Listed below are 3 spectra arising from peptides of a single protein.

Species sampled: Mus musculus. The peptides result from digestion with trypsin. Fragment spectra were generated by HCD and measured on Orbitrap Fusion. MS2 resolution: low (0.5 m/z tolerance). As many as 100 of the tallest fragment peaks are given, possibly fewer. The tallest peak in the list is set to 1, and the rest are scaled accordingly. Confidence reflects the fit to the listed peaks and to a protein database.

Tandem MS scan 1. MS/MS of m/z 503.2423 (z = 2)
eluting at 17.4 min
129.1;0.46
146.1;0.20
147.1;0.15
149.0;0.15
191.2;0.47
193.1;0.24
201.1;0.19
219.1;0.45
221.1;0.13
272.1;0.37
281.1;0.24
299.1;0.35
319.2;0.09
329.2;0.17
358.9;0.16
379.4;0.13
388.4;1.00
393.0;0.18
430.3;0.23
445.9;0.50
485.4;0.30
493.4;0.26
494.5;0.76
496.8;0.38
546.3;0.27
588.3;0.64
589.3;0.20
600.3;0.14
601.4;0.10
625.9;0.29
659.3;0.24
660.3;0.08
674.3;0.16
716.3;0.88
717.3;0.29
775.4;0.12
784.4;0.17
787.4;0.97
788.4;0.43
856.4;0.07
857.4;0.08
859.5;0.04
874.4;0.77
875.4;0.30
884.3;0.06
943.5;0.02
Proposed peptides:
  MSAGASATGPR, probability 99%
Matched peaks: a2 (191.2), b2-H2O (201.1), b2 (219.1), y2 (272.1), a4 (319.2), y3 (329.2), y8++ (358.9), y4 (430.3), precursor-H2O++ (494.5), y6 (588.3), y6 isotope (589.3), y7 or b8-H2O (659.3), y8 (716.3), y8 isotope (717.3), y9 (787.4), y9 isotope (788.4), y10-H2O (856.4), y10-NH3 (857.4), y10 (874.4), y10 isotope (875.4)

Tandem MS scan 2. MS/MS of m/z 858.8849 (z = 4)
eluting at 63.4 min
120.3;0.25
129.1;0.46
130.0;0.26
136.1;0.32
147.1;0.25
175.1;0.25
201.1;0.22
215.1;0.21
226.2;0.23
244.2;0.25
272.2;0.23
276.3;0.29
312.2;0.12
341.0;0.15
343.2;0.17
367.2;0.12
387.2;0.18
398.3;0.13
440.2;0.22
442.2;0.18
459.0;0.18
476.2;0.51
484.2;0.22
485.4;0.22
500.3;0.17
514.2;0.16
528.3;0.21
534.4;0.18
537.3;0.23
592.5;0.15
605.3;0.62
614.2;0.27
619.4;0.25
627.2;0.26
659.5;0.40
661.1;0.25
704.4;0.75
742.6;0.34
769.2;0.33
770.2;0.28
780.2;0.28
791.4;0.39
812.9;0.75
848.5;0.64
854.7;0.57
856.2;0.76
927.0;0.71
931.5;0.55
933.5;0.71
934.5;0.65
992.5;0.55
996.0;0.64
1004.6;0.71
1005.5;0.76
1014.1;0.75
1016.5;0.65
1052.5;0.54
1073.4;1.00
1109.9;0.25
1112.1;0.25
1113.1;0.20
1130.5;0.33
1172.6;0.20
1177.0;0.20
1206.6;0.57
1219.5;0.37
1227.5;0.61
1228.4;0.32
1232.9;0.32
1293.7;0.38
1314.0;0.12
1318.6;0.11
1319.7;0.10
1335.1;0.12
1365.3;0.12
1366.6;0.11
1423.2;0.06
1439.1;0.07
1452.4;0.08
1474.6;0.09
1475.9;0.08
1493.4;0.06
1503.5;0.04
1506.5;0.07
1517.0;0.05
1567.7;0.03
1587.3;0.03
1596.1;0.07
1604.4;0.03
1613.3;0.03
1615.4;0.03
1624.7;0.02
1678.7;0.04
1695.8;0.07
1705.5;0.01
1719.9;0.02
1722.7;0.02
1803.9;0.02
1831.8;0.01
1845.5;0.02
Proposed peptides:
  RGPEGEGSMDGPGPQGDAPSFLSDSATQVEAEEK, probability 99%
Matched peaks: a1 or y1-H2O (129.1), y1 (147.1), y2 (276.3), y3-H2O (387.2), b4 (440.2), y4 (476.2), b11++ (537.3), y5 (605.3), b13++ (614.2), y6 (704.4), b17++ (812.9), b18++ (848.5), precursor-H2O++++ (854.7), b20-H2O++ (931.5), y8 (933.5), y9 (1004.6), b21++ (1014.1), b10 (1016.5), b11 (1073.4), y11 (1206.6), b13 (1227.5), b13 isotope (1228.4), y12 (1293.7), b28++ (1365.3), y27-H2O++ (1366.6), b17 (1624.7), b18-NH3 (1678.7), b18 (1695.8), y16-H2O (1719.9)

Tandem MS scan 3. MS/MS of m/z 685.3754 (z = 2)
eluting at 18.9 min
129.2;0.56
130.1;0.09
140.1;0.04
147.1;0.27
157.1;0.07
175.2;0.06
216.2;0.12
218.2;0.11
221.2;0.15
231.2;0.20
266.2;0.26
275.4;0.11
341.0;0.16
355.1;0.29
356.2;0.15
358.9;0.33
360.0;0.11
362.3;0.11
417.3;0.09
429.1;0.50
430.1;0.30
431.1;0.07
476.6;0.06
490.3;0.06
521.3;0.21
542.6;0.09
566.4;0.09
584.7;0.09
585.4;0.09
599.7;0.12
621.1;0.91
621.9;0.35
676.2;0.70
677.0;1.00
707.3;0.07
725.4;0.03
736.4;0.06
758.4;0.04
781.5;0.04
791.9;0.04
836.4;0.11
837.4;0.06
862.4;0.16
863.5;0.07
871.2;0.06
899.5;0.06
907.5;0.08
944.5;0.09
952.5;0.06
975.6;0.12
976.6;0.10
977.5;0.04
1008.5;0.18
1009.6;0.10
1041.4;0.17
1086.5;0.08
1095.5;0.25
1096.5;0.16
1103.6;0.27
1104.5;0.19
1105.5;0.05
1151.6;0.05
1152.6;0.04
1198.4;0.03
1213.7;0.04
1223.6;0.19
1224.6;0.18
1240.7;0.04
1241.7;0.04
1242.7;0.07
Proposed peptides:
  RGPPGLEEATSKK, probability 99%
Matched peaks: a1 (129.2), y1 (147.1), y2 (275.4), y3 (362.3), precursor-H2O++ (676.2), b7 (707.3), b8 (836.4), b8 isotope (837.4), b9 (907.5), y9-H2O (944.5), b10 (1008.5), b10 isotope (1009.6), y10-H2O (1041.4), b11 (1095.5), b11 isotope (1096.5), y12 (1213.7), b12 (1223.6), b12 isotope (1224.6)

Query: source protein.
Ubiquitin carboxyl-terminal hydrolase 19 (Usp19, Q3UJD6).

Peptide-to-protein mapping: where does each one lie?
MSAGASATGPR (1-11), RGPPGLEEATSKK (12-24), RGPEGEGSMDGPGPQGDAPSFLSDSATQVEAEEK (213-246).

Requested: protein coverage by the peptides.
They cover 58 of 1360 residues (4%).